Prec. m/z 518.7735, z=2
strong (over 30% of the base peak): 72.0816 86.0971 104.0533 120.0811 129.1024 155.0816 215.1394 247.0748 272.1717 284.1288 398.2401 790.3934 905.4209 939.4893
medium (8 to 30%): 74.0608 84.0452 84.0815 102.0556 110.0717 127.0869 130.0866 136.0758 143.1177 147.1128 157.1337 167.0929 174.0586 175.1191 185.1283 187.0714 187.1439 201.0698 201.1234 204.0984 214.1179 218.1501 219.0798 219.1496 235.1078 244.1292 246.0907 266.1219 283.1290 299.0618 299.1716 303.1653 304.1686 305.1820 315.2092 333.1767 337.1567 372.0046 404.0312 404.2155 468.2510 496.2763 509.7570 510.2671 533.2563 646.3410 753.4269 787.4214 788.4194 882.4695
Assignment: PGEGGQLPGPK
Estimated probability: 99%
Mods: none
Theoretical neutral mass: 1035.5349 Da
Error: -2.4 ppm
Explained intensity: 28%
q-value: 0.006
Fragment matches:
- 147.1128: y1
- 398.2401: y4
- 753.4269: y8
- 882.4695: y9
- 939.4893: y10
- 155.0816: b2
- 129.1024: y1-H2O
- 130.0866: y1-NH3
- 127.0869: a2
- 510.2671: precursor-NH3^2+
- 299.1716: int GQL
- 84.0452: Imm-E-H2O
- 84.0815: Imm-K-NH3
- 86.0971: Imm-L/I
- 102.0556: Imm-E

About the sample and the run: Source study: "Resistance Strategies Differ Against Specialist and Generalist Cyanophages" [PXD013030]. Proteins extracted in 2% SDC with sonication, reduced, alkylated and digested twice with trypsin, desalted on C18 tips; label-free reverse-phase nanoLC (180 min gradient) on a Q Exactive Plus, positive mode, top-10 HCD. The sample: organism: Synechococcus; treatment: cyanophage infection. Protease for the digest: trypsin. Fragmentation mode: HCD.